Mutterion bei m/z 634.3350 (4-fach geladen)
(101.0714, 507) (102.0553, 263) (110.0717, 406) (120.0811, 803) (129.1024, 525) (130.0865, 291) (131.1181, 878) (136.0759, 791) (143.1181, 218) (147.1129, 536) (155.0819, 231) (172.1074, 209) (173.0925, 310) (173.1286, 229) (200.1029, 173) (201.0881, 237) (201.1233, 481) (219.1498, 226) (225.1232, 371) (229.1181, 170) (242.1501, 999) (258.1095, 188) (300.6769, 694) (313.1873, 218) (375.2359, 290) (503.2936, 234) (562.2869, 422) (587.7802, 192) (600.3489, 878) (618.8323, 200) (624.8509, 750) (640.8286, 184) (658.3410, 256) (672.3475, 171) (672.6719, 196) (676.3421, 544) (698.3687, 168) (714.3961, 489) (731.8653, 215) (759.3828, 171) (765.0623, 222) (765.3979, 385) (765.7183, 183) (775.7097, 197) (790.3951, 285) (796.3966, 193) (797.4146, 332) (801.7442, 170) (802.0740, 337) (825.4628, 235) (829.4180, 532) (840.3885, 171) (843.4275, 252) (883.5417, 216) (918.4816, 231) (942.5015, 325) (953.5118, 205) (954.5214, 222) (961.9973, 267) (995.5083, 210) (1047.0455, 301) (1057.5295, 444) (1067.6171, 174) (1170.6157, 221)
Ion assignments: 375.2359: y3 +SIR | 503.2936: y4 +Q | 600.3489: y5 +P | 300.6769: y5^2 | 714.3961: y6 +N | 829.4180: y7 +D | 942.5015: y8 +I | 1057.5295: y9 +D | 1170.6157: y10 +L | 918.4816: y15^2 | 961.9973: y16^2 +S | 1047.0455: y18^2 +GL | 698.3687: y18^3 | 765.0623: y20^3 +AE | 242.1501: b2 +LQ | 313.1873: b3 +A | 618.8323: b11^2 | 640.8286: y11-18^2 | 225.1232: b2-17 | 258.1095: internal AEG | 101.0714: immonium Q | 102.0553: immonium E | 110.0717: immonium H | 120.0811: immonium F | 765.3979: y20^3 13C
Best candidate: LQAEGLSPRFHQLDIDNPQSIR
Estimated probability: 0.99
Modified residues: none | Monoisotopic mass: 2533.3037 Da | Error: +2.8 ppm | Cleavages seen: 14 of 21 | Protein's organism: Mus musculus | Order not shown by the fragments: L1-Q2, G5-L6, P8-H11, S20-R22

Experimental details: The biological material was derived from Mus musculus. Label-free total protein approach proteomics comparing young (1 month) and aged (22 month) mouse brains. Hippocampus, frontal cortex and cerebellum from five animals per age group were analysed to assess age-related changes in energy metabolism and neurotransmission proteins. Sample conditions: strain: C57BL/10J; extract: SDS lysate, MED FASP LysC and trypsin digest. Proteolytic enzyme: trypsin. MS/MS on Q Exactive HF, fragmentation by HCD.